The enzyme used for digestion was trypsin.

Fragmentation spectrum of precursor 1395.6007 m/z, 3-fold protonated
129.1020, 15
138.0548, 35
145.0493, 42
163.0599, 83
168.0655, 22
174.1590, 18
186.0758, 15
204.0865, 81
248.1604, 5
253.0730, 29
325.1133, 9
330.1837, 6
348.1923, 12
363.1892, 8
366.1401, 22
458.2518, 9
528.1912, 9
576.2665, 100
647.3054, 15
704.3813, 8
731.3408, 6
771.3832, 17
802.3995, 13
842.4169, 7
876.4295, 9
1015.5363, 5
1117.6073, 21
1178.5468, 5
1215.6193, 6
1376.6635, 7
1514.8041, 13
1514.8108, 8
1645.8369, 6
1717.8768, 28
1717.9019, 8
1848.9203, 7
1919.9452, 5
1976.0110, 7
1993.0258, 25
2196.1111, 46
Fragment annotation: y2 +TK 248.16 | y3 +D 363.19 | y6 +DLL 704.38 | y10 1117.61 | y14 1514.80 | y15 +M 1645.84 | b3 +FIS 348.19 | b8 876.43 | y1-H2O 129.10 | b3-H2O 330.18 | oxonium HexNAc fragment 138.05 | oxonium HexNAc-2H2O 168.07 | oxonium HexNAc-H2O 186.08 | oxonium HexNAc 204.09 | oxonium HexHexNAc 366.14 | oxonium Hex2HexNAc 528.19 | Y0 1993.03 | Y1 2196.11
Rank 1: FISMPSNVSNIVDLLDTK carrying about 2191 Da of N-glycan of unsettled composition, taking the precursor as the M+1 isotope peak, fairly high, 90%